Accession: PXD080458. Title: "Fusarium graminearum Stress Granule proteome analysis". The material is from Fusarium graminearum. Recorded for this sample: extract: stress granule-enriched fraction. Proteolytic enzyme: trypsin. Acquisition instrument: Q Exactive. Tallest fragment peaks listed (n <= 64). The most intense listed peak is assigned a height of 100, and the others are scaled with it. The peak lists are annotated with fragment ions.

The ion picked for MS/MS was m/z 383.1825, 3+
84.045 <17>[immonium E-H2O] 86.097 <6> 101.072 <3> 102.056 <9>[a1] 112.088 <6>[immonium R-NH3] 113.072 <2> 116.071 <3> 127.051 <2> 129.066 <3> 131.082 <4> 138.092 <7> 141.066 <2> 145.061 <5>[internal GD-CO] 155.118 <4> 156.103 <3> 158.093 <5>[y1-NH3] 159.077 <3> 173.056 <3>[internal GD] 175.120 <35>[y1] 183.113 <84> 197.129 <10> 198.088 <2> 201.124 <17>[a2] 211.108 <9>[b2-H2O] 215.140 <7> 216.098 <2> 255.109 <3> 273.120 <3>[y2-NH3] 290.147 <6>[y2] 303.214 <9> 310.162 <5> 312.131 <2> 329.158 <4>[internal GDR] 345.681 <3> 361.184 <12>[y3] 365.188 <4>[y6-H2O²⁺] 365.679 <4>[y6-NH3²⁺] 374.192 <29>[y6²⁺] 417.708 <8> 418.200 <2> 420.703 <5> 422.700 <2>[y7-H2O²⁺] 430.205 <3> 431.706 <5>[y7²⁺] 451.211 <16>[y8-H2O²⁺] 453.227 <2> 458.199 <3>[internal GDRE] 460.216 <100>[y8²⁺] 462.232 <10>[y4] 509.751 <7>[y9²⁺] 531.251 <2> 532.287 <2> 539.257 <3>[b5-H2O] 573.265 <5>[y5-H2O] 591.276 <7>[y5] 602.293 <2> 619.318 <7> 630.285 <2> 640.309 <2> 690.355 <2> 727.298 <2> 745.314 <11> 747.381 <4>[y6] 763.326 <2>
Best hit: EVGDRETADR
Confidence: 0.99
Modifications: none; Theoretical neutral mass: 1146.5265 Da; Share of listed intensity explained: 60%; Bond coverage: 9 of 9; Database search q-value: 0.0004; From protein: Phosphoribosylaminoimidazole-succinocarboxamide synthase (FUG_LOCUS392028, A0A2H3GG72); Position in protein: 177-186; Organism: Gibberella zeae; Neutral mass: 1146.526 Da; Order not shown by the fragments: none